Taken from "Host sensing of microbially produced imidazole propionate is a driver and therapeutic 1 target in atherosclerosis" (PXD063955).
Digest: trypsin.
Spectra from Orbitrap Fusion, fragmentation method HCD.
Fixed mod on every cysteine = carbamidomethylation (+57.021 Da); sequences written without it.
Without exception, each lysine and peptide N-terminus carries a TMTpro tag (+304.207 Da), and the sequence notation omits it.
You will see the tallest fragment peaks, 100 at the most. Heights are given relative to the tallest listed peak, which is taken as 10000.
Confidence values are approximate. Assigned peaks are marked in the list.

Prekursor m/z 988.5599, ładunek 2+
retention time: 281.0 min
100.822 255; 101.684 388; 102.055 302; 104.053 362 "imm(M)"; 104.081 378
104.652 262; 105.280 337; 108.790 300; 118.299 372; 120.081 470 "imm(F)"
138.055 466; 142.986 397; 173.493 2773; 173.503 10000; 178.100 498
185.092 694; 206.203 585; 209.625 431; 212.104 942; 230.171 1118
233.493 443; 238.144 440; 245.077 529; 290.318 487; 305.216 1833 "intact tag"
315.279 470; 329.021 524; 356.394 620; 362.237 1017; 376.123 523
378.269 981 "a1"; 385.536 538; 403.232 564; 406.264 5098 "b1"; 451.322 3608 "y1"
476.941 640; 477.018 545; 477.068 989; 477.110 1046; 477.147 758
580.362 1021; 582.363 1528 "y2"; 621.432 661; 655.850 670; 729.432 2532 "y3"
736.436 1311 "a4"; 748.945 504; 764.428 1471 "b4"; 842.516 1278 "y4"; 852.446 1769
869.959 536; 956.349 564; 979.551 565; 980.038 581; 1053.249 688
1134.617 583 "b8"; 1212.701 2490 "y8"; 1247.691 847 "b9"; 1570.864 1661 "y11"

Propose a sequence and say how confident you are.
TPNFPSSVLFMK
Confidence: very strong, 99%

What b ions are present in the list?
b1, b4, b8 and b9.

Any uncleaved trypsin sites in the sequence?
None.